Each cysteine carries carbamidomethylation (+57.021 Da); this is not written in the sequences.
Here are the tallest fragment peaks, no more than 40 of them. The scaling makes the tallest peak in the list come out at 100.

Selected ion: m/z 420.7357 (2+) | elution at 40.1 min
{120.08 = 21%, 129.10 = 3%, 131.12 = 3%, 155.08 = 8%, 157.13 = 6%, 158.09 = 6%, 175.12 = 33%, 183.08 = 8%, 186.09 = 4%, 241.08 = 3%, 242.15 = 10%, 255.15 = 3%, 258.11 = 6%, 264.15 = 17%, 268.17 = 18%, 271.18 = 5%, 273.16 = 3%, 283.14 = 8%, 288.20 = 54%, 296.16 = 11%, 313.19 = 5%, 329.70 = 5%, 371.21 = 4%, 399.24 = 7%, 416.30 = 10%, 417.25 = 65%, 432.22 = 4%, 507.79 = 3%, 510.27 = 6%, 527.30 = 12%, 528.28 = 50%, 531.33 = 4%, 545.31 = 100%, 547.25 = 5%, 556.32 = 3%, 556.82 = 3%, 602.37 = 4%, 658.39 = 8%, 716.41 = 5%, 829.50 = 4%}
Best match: [Gln->pyro-Glu]-QAIQELR
Estimated probability: 70%
Runners-up: [Gln->pyro-Glu]-QALQELR [25%]
Fragment ions (best match): 155.08 is a2; 158.09 is y1-NH3; 175.12 is y1; 183.08 is b2; 242.15 is internal-IQ; 258.11 is internal-QE; 264.15 is y4-H2O 2+; 268.17 is a3; 271.18 is y2-NH3; 273.16 is y4 2+; 288.20 is y2; 296.16 is b3; 313.19 is internal-AIQ; 329.70 is y5 2+; 399.24 is y3-H2O; 417.25 is y3; 527.30 is y4-H2O; 528.28 is y4-NH3; 545.31 is y4; 658.39 is y5

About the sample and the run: Sampled organism(s): Homo sapiens. Digestion of the proteins employed trypsin. Fragmentation: HCD.